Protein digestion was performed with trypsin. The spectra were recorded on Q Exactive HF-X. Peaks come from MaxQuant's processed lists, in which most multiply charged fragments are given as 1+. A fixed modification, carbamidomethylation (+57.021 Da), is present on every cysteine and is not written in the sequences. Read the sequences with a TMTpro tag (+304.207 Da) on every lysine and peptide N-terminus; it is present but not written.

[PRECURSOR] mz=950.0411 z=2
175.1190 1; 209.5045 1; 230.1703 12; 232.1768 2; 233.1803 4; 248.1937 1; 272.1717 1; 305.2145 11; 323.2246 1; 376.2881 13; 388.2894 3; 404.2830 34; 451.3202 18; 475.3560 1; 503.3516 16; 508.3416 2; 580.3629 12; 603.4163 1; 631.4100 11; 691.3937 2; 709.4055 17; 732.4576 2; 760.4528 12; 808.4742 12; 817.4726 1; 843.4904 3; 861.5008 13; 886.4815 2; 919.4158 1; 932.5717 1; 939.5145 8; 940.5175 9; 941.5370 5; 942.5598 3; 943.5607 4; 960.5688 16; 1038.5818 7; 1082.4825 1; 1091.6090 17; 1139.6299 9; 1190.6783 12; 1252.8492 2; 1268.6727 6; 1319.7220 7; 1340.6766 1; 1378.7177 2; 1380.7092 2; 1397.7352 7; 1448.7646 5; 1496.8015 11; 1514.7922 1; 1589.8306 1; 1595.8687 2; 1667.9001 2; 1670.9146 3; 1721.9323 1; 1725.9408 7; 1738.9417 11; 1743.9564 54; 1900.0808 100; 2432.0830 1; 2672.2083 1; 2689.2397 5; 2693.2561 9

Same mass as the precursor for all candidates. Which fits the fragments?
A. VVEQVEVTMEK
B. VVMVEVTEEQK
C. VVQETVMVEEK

Option C.

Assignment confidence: very high, 99%
Annotation:
mz,ion
451.3202,y1
580.3629,y2
709.4055,y3
808.4742,y4
939.5145,y5
1038.5818,y6
1139.6299,y7
1268.6727,y8
404.2830,b1
503.3516,b2
631.4100,b3
760.4528,b4
861.5008,b5
960.5688,b6
1091.6090,b7
1190.6783,b8
1319.7220,b9
1448.7646,b10
691.3937,y3-H2O
1378.7177,y9-H2O
843.4904,b5-H2O
942.5598,b6-H2O
376.2881,a1
475.3560,a2
603.4163,a3
732.4576,a4
932.5717,a6
941.5370,prec-NH3^2
305.2145,whole tag
940.5175,y5 isotope